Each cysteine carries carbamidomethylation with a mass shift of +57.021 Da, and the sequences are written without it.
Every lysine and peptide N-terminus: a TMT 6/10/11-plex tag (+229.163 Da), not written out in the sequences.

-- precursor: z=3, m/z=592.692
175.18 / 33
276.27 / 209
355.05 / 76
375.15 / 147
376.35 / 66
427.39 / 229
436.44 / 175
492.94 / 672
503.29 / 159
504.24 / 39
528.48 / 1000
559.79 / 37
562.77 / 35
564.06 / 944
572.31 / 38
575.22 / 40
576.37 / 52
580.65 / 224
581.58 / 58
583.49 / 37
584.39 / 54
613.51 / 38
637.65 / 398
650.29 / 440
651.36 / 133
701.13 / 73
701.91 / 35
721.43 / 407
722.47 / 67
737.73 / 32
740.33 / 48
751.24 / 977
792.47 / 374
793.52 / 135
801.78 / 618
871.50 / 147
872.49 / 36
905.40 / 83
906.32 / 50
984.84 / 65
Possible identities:
#1 IQLSSLIAAFQVTR 0.99
Monoisotopic mass: 1775.0508 Da | Explained intensity: 87% | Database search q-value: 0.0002 | Precursor neutral mass: 1775.054 Da | Order not shown by the fragments: I1-L3, S4-L6
Peak identities:
175.18 / 33 "y(1)"
276.27 / 209 "y(2)"
355.05 / 76 "n/a"
375.15 / 147 "y(3)"
376.35 / 66 "n/a"
427.39 / 229 "n/a"
436.44 / 175 "b(6)^2"
492.94 / 672 "b(7)^2"
503.29 / 159 "y(4)"
504.24 / 39 "y(4) iso1"
528.48 / 1000 "b(8)^2"
559.79 / 37 "n/a"
562.77 / 35 "n/a"
564.06 / 944 "b(9)^2"
572.31 / 38 "n/a"
575.22 / 40 "n/a"
576.37 / 52 "n/a"
580.65 / 224 "n/a"
581.58 / 58 "n/a"
583.49 / 37 "n/a"
584.39 / 54 "b(3)"
613.51 / 38 "n/a"
637.65 / 398 "b(10)^2"
650.29 / 440 "y(5)"
651.36 / 133 "y(5) iso1"
701.13 / 73 "n/a"
701.91 / 35 "n/a"
721.43 / 407 "y(6)"
722.47 / 67 "y(6) iso1"
737.73 / 32 "n/a"
740.33 / 48 "b(5)-H2O"
751.24 / 977 "b(12)^2"
792.47 / 374 "y(7)"
793.52 / 135 "y(7) iso1"
801.78 / 618 "b(13)^2"
871.50 / 147 "b(6)"
872.49 / 36 "b(6) iso1"
905.40 / 83 "y(8)"
906.32 / 50 "y(8) iso1"
984.84 / 65 "n/a"

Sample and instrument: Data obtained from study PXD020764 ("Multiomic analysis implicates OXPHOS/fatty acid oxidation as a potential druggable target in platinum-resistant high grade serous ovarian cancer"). Sample species: Homo sapiens. The sample: material: cells; health: high grade serous ovarian cancer; extract: acetyl-lysine peptide enrichment (acetylome); multiplexed conditions: cell line pairs (platinum-sensitive and resistant), carboplatin 8 h, 24 h or vehicle, plus bridge channel. The protein sample was treated with trypsin for digestion. Precursors were fragmented using CID; instrument: Orbitrap Fusion. Fragment m/z values are accurate only to about 0.5.